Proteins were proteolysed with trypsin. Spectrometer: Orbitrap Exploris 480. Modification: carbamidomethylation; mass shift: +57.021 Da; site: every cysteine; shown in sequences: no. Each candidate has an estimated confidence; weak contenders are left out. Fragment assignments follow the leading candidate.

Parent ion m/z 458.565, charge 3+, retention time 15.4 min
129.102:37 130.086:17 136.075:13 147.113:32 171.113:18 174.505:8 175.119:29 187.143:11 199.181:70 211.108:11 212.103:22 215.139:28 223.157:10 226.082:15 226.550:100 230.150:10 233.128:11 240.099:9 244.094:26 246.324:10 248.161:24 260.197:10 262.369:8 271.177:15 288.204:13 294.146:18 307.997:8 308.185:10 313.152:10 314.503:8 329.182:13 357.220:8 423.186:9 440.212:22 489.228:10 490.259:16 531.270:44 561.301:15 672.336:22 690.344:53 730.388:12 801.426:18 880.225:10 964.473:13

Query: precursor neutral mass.
Computed: 1372.673 Da. Method: (m/z − 1.00728) × 3.

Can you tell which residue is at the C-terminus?
The residue is arginine (R).

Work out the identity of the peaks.
y1 +R 175.119 | y6++ 308.185 | y7 +D 730.388 | y8 +A 801.426 | y9 +Y 964.473 | y10++ +P 531.270 | b3 +TPN 313.152 | a2 171.113 | Y immonium 136.075

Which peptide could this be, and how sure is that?
TPNPYADGGKTPR
ID confidence: 99%

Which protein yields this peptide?
Transcription elongation factor SPT5 (DAEQUDRAFT_732901, A0A165LCB7, Daedalea quercina), residues 794 to 806 (shared; other genes: 1).